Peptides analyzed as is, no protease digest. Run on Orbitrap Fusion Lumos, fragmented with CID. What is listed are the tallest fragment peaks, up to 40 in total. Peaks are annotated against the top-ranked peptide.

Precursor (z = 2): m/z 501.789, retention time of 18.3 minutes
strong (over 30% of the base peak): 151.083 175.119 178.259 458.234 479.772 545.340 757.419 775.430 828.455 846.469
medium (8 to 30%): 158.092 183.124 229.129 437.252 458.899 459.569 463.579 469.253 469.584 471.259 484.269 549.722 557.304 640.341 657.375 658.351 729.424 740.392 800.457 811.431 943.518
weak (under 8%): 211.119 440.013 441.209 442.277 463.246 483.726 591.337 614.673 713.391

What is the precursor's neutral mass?
That works out to 1001.563 Da: (m/z − 1.00728) × 2.

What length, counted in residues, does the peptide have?
Residue count: 9.

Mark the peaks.
158.09: y1-NH3; 175.12: y1; 211.12: b2-NH3; 229.13: y2-NH3; 441.21: b4-NH3; 458.23: b4; 545.34: y5; 557.30: b5; 640.34: b6-H2O; 658.35: b6; 729.42: a7; 740.39: b7-NH3; 757.42: b7; 775.43: y7; 800.46: a8; 811.43: b8-NH3; 828.46: b8; 846.47: y8

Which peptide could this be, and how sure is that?
RATEVTVAR
Confidence in the match: 99%
Other contenders: none close

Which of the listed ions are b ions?
b4, b5, b6, b7 and b8.